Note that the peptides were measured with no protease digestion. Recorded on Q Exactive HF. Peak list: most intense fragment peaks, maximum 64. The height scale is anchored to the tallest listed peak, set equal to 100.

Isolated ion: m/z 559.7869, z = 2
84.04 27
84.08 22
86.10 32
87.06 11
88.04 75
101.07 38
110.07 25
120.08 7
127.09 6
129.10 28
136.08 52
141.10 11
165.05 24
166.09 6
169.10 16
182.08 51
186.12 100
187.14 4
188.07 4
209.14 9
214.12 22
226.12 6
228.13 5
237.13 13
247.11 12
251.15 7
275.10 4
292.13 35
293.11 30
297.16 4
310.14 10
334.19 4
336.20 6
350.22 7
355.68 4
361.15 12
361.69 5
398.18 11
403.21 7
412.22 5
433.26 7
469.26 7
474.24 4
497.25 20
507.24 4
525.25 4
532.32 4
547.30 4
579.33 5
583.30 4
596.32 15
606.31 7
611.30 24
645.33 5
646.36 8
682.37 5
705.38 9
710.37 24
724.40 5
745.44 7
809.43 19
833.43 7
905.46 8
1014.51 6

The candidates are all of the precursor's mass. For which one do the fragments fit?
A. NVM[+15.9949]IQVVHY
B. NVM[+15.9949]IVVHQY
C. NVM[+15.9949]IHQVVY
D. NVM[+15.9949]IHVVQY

Option D: NVM[+15.9949]IHVVQY. Matched b and y ion counts: 7 for A, 9 for B, 8 for C and 11 for D.

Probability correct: 0.99
Assignments:
a2	186.12
Imm-Y	136.08
y1	182.08
Imm-Q	101.07
y2-H2O	292.13
Imm-L/I	86.10
y2-NH3	293.11
Imm-Q-NH3	84.04
Imm-H	110.07
b6	710.37
b5	611.30
b2	214.12
internal VM[+15.9949]IH	497.25
b7	809.43
internal HV	237.13
b3	361.15
internal VM[+15.9949]	247.11
a1	87.06
internal M[+15.9949]IH	398.18
y2	310.14
internal HV-CO	209.14
y7	905.46
b6-CH4SO	646.36
internal IH	251.15
b7-CH4SO	745.44
internal IHV	350.22
internal HVV	336.20
y5	645.33
internal VQ	228.13
a6	682.37
a5	583.30
b4	474.24
b6++	355.68
b3-CH4SO	297.16
b5-CH4SO	547.30